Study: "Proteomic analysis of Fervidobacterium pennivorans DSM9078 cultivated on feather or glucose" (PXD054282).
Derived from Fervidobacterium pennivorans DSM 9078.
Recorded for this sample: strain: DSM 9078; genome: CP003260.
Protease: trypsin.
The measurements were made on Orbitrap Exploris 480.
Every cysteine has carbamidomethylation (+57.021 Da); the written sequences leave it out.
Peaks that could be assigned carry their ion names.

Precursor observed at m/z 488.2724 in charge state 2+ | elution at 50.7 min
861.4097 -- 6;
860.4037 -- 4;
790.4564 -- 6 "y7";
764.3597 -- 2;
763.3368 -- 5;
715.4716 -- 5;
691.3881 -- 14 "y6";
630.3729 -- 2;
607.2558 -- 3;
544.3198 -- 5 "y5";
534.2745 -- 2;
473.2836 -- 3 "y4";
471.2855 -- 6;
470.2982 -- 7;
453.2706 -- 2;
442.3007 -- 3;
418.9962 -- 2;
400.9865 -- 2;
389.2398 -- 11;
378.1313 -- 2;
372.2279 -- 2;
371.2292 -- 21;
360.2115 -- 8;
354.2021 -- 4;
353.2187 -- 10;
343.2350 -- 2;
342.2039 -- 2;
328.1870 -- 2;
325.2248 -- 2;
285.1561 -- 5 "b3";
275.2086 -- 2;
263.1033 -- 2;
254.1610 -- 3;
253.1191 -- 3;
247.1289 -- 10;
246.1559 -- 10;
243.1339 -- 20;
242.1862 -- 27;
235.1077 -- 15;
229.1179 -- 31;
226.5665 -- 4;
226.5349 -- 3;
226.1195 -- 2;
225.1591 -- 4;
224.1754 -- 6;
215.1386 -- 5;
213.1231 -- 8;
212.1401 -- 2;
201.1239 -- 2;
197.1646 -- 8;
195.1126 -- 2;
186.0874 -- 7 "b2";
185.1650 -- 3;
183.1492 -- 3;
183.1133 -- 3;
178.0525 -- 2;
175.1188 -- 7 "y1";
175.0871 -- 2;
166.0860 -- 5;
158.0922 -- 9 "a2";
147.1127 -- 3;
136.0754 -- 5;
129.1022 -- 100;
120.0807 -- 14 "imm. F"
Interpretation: NAVFALANR (moderate)
Observed mass: 974.530 Da